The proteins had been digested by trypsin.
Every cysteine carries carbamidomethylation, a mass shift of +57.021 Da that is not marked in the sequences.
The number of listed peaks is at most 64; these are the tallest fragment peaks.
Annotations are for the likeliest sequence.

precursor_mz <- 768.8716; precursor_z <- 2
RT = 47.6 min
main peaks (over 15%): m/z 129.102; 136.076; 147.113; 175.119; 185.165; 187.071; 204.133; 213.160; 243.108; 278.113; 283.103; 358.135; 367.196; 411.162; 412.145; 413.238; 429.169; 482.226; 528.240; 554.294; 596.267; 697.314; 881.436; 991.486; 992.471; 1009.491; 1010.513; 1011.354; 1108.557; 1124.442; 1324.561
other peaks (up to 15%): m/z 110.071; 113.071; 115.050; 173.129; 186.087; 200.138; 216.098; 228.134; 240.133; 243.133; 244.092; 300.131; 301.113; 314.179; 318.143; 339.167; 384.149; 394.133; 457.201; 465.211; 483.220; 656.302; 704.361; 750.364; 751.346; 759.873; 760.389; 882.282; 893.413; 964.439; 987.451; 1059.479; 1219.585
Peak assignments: 115.05 (internal GG) | 129.10 (y(1)-H2O) | 136.08 (immonium Y) | 147.11 (y(1)) | 186.09 (internal GQ) | 187.07 (b(2)) | 200.14 (internal QV-CO) | 204.13 (y(2)) | 216.10 (a(3)) | 228.13 (internal QV) | 243.11 (internal GGQ) | 244.09 (b(3)) | 283.10 (b(4)-H2O) | 301.11 (b(4)) | 358.14 (internal DGGQ) | 367.20 (y(3)) | 411.16 (b(5)-H2O) | 412.15 (b(5)-NH3) | 429.17 (b(5)) | 482.23 (y(4)) | 528.24 (b(6)) | 596.27 (y(5)) | 656.30 (b(7)) | 697.31 (y(6)) | 881.44 (y(8)) | 991.49 (y(9)-H2O) | 992.47 (y(9)-NH3) | 1009.49 (y(9)) | 1108.56 (y(10)) | 1219.59 (y(11)-NH3)
Peptide candidates: {"ADGGQVQLATNDYGK": 0.99}
Mods: none
Calculated monoisotopic mass: 1535.7216 Da
Backbone bonds with an ion: 12 of 14
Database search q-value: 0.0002